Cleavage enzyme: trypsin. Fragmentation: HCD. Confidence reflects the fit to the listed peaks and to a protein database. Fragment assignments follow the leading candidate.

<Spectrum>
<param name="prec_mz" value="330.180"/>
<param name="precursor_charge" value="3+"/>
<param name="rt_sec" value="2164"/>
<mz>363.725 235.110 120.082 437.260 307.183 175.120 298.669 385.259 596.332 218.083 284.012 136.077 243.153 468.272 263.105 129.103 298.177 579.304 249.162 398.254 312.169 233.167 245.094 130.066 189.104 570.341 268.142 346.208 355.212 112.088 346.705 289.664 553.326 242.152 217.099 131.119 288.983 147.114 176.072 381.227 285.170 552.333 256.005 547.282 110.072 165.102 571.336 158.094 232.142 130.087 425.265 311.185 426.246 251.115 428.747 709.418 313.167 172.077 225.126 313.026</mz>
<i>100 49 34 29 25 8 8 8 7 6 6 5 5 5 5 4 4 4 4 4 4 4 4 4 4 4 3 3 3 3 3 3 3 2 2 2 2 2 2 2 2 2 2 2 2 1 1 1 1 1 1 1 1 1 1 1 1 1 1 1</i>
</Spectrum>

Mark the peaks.
363.725: y6²⁺
235.110: a2
120.082: Imm-F
437.260: y7²⁺
307.183: y5²⁺
175.120: y1
298.669: y5-NH3²⁺
596.332: y5-NH3
243.153: y4²⁺
468.272: y4-NH3
263.105: b2
398.254: int LQR
312.169: y3-NH3
245.094: b2-H2O
355.212: y6-NH3²⁺
112.088: Imm-R-NH3
242.152: int LQ
285.170: int QR
165.102: y3²⁺
158.094: y1-NH3
232.142: y2
311.185: y3-H2O
428.747: y7-NH3²⁺
709.418: y6-NH3

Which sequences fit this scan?
DFLQRPGR (prob. 0.90)